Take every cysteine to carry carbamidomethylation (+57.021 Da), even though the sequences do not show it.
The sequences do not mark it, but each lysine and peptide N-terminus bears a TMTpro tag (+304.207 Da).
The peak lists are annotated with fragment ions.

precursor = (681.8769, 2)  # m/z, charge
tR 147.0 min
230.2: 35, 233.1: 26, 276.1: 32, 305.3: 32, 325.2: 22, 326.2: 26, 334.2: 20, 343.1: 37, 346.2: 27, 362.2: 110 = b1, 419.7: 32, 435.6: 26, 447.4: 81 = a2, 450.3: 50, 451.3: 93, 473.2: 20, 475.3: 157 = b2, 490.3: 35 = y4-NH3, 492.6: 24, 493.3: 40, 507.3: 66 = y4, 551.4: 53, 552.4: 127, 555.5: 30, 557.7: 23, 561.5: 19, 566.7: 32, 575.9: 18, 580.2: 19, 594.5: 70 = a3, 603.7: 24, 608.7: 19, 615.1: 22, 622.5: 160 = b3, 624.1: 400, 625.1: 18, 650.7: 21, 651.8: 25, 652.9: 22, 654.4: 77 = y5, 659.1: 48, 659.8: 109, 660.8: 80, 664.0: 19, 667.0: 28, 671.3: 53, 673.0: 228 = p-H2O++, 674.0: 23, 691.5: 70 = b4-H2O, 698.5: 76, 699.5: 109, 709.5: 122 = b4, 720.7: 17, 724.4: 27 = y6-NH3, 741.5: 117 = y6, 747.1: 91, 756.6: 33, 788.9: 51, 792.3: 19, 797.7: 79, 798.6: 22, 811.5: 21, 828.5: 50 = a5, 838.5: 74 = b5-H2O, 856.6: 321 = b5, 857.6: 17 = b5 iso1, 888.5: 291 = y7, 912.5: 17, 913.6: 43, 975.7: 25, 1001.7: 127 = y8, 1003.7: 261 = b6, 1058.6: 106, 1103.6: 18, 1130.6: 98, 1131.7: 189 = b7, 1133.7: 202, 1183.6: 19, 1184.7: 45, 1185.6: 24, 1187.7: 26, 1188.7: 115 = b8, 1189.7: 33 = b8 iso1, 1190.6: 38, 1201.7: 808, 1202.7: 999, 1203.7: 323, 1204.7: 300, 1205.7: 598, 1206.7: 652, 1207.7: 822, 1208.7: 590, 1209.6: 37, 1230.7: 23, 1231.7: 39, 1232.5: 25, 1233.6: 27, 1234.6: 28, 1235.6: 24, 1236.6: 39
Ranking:
- GLFSFFQGR 0.99
Molecular formula: C59[13C]7H96N14[15N]2O15
Monoisotopic mass: 1361.7417 Da
Precursor mass error: -1.8 ppm
Explained intensity: 25%
Organism: Homo sapiens
Measured neutral mass: 1361.739 Da

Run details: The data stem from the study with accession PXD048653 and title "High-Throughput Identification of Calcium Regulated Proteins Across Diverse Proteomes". In terms of species, the sample is from Homo sapiens. Sample details: strain: HEK293T; material: cell lysate, soluble fraction after heating; treatment: thermal gradient 42-62 °C (PISA); fraction: 2. Digestion: trypsin. The fragmentation method was CID, and the measurements were made on Orbitrap Eclipse. Fragment masses are of low resolution, good to about 0.5 m/z.